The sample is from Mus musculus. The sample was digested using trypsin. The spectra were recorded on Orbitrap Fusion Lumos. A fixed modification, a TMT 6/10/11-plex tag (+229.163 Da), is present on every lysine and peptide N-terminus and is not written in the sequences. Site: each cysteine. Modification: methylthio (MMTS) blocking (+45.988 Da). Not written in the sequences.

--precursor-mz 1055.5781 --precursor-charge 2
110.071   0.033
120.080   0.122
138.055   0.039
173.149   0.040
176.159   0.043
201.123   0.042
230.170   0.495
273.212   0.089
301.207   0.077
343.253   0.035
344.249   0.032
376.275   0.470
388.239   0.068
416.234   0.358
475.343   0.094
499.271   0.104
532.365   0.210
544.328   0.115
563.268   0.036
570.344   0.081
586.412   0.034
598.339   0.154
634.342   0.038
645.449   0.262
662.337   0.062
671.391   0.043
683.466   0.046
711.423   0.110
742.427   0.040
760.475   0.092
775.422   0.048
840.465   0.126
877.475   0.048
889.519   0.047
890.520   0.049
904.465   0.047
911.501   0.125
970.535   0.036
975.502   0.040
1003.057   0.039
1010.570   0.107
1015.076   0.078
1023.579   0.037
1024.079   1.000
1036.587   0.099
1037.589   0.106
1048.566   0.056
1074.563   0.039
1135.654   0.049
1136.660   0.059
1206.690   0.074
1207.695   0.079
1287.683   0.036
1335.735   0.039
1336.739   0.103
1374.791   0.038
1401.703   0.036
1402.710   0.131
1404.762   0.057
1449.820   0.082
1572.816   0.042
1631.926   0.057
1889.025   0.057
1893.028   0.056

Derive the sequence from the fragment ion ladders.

Taking the precursor at m/z 1055.5781 with its charge of 2+, we get a neutral mass of 2109.142 Da.

y series, C-terminal end first, starting from the mass of water plus a proton (19.018):
y1 376.275: +357.257 = K(+229.16)
y2 475.343: +99.068 = V
y3 532.365: +57.022 = G
y4 645.449: +113.084 = L/I
y5 760.475: +115.026 = D
y6 889.519: +129.044 = E
y7 1036.587: +147.068 = F
y8 1135.654: +99.067 = V
y9 1206.690: +71.036 = A
y10 1335.735: +129.045 = E
From the last y ion to the intact peptide (MH+): 774.41 = an unread stretch

The b series goes from the N-terminus, and its starting value is a proton (1.007):
b1 301.207: +300.200 = A with the terminal +229.16
b2 416.234: +115.027 = D
b3 563.268: +147.034 = M(+15.99)
b4 662.337: +99.069 = V
b5 775.422: +113.085 = L/I
b6 904.465: +129.043 = E
b7 975.502: +71.037 = A
b8 1074.563: +99.061 = V

The matching peptide is ADM(+15.99)VIEAVFEDLGVK; 2109.143 Da is its calculated mass. The mass differences alone cannot distinguish L from I.

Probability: 0.99
Peak annotations: 230.170: whole tag, 376.275: y1, 416.234: b2, 645.449: y4, 532.365: y3, 598.339: b4-64, 840.465: b6-64, 911.501: b7-64, 120.080: Imm-F, 711.423: b5-64, 1010.570: b8-64, 1037.589: y7+i, 499.271: b3-64, 1036.587: y7, 475.343: y2, 760.475: y5, 273.212: a1, 1207.695: y9+i, 301.207: b1, 1206.690: y9, 388.239: a2, 662.337: b4, 1136.660: y8+i, 1135.654: y8, 890.520: y6+i, 775.422: b5, 904.465: b6, 889.519: y6, 975.502: b7, 1335.735: y10, 1074.563: b8, 634.342: a4, 1023.579: prec-64(2+), 563.268: b3, 1401.703: b11-64